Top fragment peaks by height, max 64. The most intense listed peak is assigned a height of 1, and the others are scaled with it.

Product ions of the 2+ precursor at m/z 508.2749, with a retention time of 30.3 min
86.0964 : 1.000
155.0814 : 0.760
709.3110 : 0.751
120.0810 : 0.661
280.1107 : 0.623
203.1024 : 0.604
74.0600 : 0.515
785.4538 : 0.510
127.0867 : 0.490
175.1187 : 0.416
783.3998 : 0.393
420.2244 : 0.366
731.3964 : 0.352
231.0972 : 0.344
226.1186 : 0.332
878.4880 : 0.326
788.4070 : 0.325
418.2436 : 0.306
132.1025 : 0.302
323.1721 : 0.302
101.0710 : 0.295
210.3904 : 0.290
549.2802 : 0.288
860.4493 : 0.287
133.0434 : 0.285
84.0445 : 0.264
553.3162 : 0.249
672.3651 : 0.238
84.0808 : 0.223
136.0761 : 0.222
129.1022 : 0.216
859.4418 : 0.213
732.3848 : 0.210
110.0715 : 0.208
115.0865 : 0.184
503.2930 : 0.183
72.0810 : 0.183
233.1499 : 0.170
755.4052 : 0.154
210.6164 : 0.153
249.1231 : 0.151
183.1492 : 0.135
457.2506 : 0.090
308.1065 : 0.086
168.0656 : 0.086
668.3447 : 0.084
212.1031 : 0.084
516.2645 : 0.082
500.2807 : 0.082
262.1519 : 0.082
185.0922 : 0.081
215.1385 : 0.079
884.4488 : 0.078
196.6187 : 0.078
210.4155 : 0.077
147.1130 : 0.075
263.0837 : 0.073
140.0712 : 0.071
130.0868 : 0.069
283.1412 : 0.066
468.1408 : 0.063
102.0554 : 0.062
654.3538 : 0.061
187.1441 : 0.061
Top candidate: TELRPGETL (confidence 99%)
Precursor error: +0.7 ppm
Intensity explained: 31%
Cleavages seen: 6 of 8
Protein match: Complement C3 (C3, P01024)
Location: 463-471
Taxon: Homo sapiens
Termini: one end was not made by the enzyme
Residues whose order the peaks leave open: T1-E2, P5-G6
Fragment ions: 132.1025 [y1], 233.1499 [y2], 516.2645 [y5], 672.3651 [y6], 785.4538 [y7], 231.0972 [b2], 500.2807 [b4], 654.3538 [b6], 783.3998 [b7], 884.4488 [b8], 215.1385 [y2-H2O], 74.0600 [a1], 203.1024 [a2], 755.4052 [a7], 84.0445 [E-H2O immonium], 86.0964 [L/I immonium], 102.0554 [E immonium]

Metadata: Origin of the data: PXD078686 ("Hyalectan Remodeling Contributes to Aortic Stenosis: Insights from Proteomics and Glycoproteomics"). Species of origin: Homo sapiens. The sample: material: aortic valve leaflet; extract: 4 M guanidine hydrochloride extract (core matrisome), deglycosylated. Digested with trypsin. Instrument: Q Exactive HF, HCD.